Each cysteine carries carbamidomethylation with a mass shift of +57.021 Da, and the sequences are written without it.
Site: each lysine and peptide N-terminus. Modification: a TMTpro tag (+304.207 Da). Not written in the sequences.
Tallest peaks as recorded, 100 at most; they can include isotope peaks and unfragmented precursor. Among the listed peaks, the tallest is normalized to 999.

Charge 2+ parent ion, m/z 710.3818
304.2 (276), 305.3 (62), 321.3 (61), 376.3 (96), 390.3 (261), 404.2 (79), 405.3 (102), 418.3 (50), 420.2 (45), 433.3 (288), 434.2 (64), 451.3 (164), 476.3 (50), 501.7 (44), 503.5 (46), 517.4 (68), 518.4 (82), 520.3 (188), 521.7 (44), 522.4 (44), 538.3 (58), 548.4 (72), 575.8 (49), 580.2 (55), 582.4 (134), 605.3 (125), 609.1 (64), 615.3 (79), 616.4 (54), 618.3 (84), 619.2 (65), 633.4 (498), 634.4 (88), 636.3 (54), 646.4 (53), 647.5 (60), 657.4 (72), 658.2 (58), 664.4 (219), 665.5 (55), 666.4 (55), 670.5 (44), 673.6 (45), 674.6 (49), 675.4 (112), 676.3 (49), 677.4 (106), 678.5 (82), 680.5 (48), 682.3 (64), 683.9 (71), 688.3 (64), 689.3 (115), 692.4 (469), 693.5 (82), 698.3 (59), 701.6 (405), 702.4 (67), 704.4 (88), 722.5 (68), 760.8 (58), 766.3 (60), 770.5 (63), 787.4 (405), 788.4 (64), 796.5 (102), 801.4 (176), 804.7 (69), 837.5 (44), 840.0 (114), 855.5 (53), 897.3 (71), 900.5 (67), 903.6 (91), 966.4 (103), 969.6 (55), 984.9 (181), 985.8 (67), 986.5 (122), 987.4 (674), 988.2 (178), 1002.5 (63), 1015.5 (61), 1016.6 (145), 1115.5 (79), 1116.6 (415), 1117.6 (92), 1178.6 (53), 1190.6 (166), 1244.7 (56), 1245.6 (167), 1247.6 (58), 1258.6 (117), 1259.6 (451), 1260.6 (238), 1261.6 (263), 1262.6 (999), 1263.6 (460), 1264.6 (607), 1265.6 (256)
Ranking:
- QSLPAWEER - 0.99
Modified residues: only the fixed ones; Calculated monoisotopic mass: 1418.7479 Da; Mass error: +0.8 ppm; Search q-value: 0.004; Organism: Homo sapiens; Measured neutral mass: 1418.749 Da; Residues whose order the peaks leave open: P4-A5, W6-E7
Identified fragments: 304.2: y2 | 405.3: a1 | 433.3: b1 or y3 | 520.3: b2 | 605.3: a3 | 615.3: b3-H2O | 633.4: b3 | 634.4: b3+i | 701.6: precursor-H2O^2 | 787.4: y6 | 788.4: y6+i | 801.4: b5 | 900.5: y7 | 987.4: y8 | 988.2: y8+i | 1116.6: b7 | 1117.6: b7+i | 1245.6: b8

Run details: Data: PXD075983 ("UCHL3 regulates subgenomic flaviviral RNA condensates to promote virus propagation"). The sample originates from Homo sapiens. Sample conditions: strain: HEK293; material: streptavidin pulldown of cell lysate; extract: biotinylated proteins (BASU proximity labelling, streptavidin enrichment); mixed conditions: ZIKV sfRNA-BoxB or control RNA motif, Zika virus or mock infection. Digestion of the proteins employed trypsin. Instrument: Q Exactive HF, CID. Fragment tolerance: 0.5 m/z.